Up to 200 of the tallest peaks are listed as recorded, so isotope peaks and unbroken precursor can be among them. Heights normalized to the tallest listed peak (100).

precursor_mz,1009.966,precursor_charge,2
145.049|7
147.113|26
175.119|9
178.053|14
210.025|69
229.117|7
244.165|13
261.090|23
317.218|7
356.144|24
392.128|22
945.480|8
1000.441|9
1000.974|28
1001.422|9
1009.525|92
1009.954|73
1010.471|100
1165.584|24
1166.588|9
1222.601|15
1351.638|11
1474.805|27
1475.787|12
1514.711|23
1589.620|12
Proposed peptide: MEMLYEGPHDDEAAIAVK - confident
PTMs: none | Matched intensity: 36% | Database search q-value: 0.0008 | From protein: Eukaryotic translation elongation factor 2 (eEF2, P13060) | Protein positions: 355-372 | Organism: Drosophila melanogaster | Precursor neutral mass: 2017.917 Da | Residues the ladder does not order: M1-E2, P8-A14, A16-V17
Fragment assignments: 147.113 y1 | 261.090 b2 | 317.218 y3 | 392.128 b3 | 1009.954 p++ | 1165.584 y11 | 1166.588 y11 M+1 | 1222.601 y12 | 1351.638 y13 | 1514.711 y14 | 1589.620 b14

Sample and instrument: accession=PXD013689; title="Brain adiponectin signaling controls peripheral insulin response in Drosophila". Sample from Drosophila melanogaster. Experimental condition: material: whole larvae lysate; extract: anti-Myc immunoprecipitation. Peptides were produced with trypsin as the protease. Source instrument: Q Exactive.